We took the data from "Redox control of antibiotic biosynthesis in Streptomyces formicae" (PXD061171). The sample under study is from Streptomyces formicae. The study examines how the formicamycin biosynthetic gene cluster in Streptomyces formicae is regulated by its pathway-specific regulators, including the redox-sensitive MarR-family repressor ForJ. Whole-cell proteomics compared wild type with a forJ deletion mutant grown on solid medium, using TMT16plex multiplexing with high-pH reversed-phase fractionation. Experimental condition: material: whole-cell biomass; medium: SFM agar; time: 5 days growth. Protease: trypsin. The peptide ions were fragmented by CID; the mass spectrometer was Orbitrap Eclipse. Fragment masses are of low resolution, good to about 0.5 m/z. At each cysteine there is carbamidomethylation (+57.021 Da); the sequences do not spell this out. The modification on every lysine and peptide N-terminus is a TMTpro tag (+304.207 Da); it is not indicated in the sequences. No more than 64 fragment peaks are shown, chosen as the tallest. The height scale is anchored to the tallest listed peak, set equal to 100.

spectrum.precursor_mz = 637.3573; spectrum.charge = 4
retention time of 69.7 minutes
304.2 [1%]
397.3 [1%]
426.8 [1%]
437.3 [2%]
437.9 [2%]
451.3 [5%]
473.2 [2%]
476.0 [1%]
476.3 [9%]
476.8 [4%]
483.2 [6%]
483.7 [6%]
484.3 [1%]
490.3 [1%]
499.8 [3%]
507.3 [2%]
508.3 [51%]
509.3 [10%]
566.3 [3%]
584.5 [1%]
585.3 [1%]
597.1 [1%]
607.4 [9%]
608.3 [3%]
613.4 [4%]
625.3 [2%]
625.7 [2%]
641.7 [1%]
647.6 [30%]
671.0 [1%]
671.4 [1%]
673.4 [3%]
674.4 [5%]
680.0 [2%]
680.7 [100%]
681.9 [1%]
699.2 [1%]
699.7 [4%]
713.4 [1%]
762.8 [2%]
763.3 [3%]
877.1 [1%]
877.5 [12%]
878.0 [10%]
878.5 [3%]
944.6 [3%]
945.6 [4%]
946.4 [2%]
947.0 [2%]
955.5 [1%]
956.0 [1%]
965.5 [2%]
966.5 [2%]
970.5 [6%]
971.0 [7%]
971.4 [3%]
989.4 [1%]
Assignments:
y2 508.3
b11++ 877.5
y2 13C 509.3
b3++ 476.3
y3 607.4
b12++ 970.5
y6++ 483.2
y1 451.3
y10++ 699.7
y3 13C 608.3
Call: KDVPTDPYGGDWVGK - 99%
Modified residues: only the fixed ones; Molecular formula: C98[13C]21H183N21[15N]6O33; Precursor mass error: +0.1 ppm; Share of listed intensity explained: 33%; Backbone bonds with an ion: 7 of 14; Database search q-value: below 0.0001; Taxon: Streptomyces formicae